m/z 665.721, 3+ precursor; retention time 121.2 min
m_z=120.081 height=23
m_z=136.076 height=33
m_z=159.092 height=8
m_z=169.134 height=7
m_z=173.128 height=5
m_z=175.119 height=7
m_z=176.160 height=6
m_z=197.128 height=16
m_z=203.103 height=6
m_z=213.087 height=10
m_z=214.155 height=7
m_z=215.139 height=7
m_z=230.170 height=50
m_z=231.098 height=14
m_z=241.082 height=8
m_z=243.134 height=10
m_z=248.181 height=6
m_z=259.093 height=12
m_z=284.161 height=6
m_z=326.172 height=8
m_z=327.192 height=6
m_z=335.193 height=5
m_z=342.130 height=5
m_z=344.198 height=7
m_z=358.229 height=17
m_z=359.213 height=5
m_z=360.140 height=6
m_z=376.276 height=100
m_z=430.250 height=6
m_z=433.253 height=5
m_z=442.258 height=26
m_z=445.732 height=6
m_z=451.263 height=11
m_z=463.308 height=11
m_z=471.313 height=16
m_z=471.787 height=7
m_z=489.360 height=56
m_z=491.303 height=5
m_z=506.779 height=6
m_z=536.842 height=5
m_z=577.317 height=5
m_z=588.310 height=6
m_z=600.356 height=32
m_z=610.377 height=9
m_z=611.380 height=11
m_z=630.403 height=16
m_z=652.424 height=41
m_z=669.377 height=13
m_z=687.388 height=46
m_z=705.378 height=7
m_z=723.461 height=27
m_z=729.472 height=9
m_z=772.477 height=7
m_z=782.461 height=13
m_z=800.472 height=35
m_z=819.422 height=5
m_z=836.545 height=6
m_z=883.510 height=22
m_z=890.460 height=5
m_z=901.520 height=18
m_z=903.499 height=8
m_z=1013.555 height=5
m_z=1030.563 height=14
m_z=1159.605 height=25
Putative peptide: (tmt)-QIESLTEELAYLK(tmt) [near certain, 99%]
Elemental formula: C85[13C]8H153N17[15N]2O28
Monoisotopic mass: 1994.1342 Da
Share of listed intensity explained: 70%
Bond coverage: 12 of 12
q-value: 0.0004
Organism: Homo sapiens
Neutral mass: 1994.141 Da
Residues whose order the peaks leave open: none
Fragment matches:
m_z=120.081 height=23 annotation=unknown
m_z=136.076 height=33 annotation=immonium Y
m_z=159.092 height=8 annotation=unknown
m_z=169.134 height=7 annotation=unknown
m_z=173.128 height=5 annotation=unknown
m_z=175.119 height=7 annotation=unknown
m_z=176.160 height=6 annotation=unknown
m_z=197.128 height=16 annotation=int. LT-H2O
m_z=203.103 height=6 annotation=int. TE-CO
m_z=213.087 height=10 annotation=int. TE-H2O
m_z=214.155 height=7 annotation=unknown
m_z=215.139 height=7 annotation=int. LT
m_z=230.170 height=50 annotation=intact tag
m_z=231.098 height=14 annotation=int. TE
m_z=241.082 height=8 annotation=int. EE-H2O
m_z=243.134 height=10 annotation=int. IE
m_z=248.181 height=6 annotation=unknown
m_z=259.093 height=12 annotation=int. EE
m_z=284.161 height=6 annotation=unknown
m_z=326.172 height=8 annotation=unknown
m_z=327.192 height=6 annotation=unknown
m_z=335.193 height=5 annotation=unknown
m_z=342.130 height=5 annotation=int. TEE-H2O
m_z=344.198 height=7 annotation=unknown
m_z=358.229 height=17 annotation=b1
m_z=359.213 height=5 annotation=unknown
m_z=360.140 height=6 annotation=int. TEE
m_z=376.276 height=100 annotation=y1
m_z=430.250 height=6 annotation=unknown
m_z=433.253 height=5 annotation=unknown
m_z=442.258 height=26 annotation=unknown
m_z=445.732 height=6 annotation=unknown
m_z=451.263 height=11 annotation=unknown
m_z=463.308 height=11 annotation=unknown
m_z=471.313 height=16 annotation=b2
m_z=471.787 height=7 annotation=unknown
m_z=489.360 height=56 annotation=y2
m_z=491.303 height=5 annotation=unknown
m_z=506.779 height=6 annotation=unknown
m_z=536.842 height=5 annotation=unknown
m_z=577.317 height=5 annotation=unknown
m_z=588.310 height=6 annotation=unknown
m_z=600.356 height=32 annotation=b3
m_z=610.377 height=9 annotation=unknown
m_z=611.380 height=11 annotation=unknown
m_z=630.403 height=16 annotation=unknown
m_z=652.424 height=41 annotation=y3
m_z=669.377 height=13 annotation=b4-H2O
m_z=687.388 height=46 annotation=b4
m_z=705.378 height=7 annotation=unknown
m_z=723.461 height=27 annotation=y4
m_z=729.472 height=9 annotation=unknown
m_z=772.477 height=7 annotation=a5
m_z=782.461 height=13 annotation=b5-H2O
m_z=800.472 height=35 annotation=b5
m_z=819.422 height=5 annotation=unknown
m_z=836.545 height=6 annotation=y5
m_z=883.510 height=22 annotation=b6-H2O
m_z=890.460 height=5 annotation=unknown
m_z=901.520 height=18 annotation=b6
m_z=903.499 height=8 annotation=unknown
m_z=1013.555 height=5 annotation=unknown
m_z=1030.563 height=14 annotation=b7
m_z=1159.605 height=25 annotation=b8

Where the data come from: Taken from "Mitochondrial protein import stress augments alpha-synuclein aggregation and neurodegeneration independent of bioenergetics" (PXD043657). Sample organism: Mus musculus. Sample details: material: spinal cord, Triton X-100 insoluble fraction; extract: 0.5% Triton X-100 insoluble fraction. Proteolysis was carried out with trypsin. The mass spectrometer used for acquisition was Orbitrap Fusion Lumos.